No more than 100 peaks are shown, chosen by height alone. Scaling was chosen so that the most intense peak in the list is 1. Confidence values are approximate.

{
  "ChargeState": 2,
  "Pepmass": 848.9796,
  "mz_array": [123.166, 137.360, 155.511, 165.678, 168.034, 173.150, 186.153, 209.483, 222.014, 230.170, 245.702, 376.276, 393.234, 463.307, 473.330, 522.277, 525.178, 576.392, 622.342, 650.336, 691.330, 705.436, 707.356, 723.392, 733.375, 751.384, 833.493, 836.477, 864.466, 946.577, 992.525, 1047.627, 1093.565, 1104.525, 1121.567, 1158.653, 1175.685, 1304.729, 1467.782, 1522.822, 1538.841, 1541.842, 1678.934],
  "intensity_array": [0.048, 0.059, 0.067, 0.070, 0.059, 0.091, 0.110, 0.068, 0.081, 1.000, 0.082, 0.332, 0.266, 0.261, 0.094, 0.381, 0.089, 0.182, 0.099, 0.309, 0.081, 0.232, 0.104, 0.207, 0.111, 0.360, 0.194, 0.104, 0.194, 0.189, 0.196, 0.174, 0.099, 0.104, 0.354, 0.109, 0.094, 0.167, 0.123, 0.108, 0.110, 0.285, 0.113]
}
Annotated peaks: 376.276: y1, 463.307: y2, 576.392: y3, 705.436: y4, 833.493: y5, 946.577: y6, 1047.627: y7, 1175.685: y8, 1304.729: y9, 393.234: b1, 522.277: b2, 650.336: b3, 751.384: b4, 864.466: b5, 992.525: b6, 1121.567: b7, 1158.653: y8-17, 733.375: b4-18, 622.342: a3, 723.392: a4, 836.477: a5, 230.170: whole tag
Peptide: [TMT6plex]-YEQTIQELSK[TMT6plex]
Conf.: very high, 99%
Mods: a TMT 6/10/11-plex tag on the N-terminus and a TMT 6/10/11-plex tag on K10 | Formula: C70[13C]8H127N15[15N]2O24 | Theoretical neutral mass: 1695.9449 Da | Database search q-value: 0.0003 | Protein: Ataxin 3 (TRIP11, A0A8C0SU42) | Position in protein: 831-840

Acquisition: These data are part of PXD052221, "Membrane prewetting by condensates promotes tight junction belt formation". The material is from Canis lupus familiaris. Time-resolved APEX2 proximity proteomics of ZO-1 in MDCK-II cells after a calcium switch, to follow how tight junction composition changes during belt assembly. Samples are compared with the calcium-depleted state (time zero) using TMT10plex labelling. Experimental condition: strain: MDCK-II. Proteins were subjected to digestion with trypsin. Mass spectrometer used: Orbitrap Fusion Lumos.